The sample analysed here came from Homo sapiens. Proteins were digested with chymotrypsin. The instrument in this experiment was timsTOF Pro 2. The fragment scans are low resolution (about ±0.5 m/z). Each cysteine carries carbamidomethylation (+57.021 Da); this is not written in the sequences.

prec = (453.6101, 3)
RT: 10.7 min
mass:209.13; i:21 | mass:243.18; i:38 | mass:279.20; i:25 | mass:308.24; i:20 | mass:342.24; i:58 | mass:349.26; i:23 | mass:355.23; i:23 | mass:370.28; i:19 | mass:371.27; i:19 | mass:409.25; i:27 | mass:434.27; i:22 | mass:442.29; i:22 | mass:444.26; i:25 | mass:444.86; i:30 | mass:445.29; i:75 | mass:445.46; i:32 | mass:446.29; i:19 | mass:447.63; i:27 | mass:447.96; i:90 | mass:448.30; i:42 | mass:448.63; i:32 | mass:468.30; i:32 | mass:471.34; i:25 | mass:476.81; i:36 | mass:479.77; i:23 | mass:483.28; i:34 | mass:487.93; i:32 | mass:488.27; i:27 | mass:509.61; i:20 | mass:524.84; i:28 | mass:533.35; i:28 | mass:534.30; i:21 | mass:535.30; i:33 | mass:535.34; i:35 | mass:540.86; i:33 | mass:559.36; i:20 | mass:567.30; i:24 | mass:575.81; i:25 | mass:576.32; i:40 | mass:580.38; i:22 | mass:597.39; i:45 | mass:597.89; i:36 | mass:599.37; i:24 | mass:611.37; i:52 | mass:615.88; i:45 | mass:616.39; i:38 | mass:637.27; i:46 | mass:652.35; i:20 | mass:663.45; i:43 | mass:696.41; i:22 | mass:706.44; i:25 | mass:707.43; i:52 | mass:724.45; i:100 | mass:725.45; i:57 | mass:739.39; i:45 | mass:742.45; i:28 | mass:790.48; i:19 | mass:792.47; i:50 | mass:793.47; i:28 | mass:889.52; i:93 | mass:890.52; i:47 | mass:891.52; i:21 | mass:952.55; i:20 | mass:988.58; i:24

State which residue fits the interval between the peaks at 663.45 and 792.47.
The spacing of 129.02 matches glutamate (E), whose residue mass is 129.04.

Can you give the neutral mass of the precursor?
Result 1357.808 Da; calc: (m/z − 1.00728) × 3.

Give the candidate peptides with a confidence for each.
KNKVPEKQKLF (0.99)

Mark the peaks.
889.52 [y7+] | 447.96 [prec-H2O+++] | 445.29 [y7++] | 792.47 [y6+] | 890.52 [y7+ M+1] | 615.88 [y10++] | 597.39 [b10++] | 663.45 [y5+] | 243.18 [b2+] | 476.81 [b8++] | 535.34 [y4+] | 540.86 [b9++] | 793.47 [y6+ M+1] | 279.20 [y2+] | 567.30 [b5+] | 988.58 [y8+] | 442.29 [a4+] | 696.41 [b6+] | 952.55 [b8+] | 371.27 [b3+]

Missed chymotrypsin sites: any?
The count is 1, after L10.

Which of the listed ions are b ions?
b2, b3, b5, b6, b8, b9 and b10.

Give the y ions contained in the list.
y2, y4, y5, y6, y7, y8 and y10.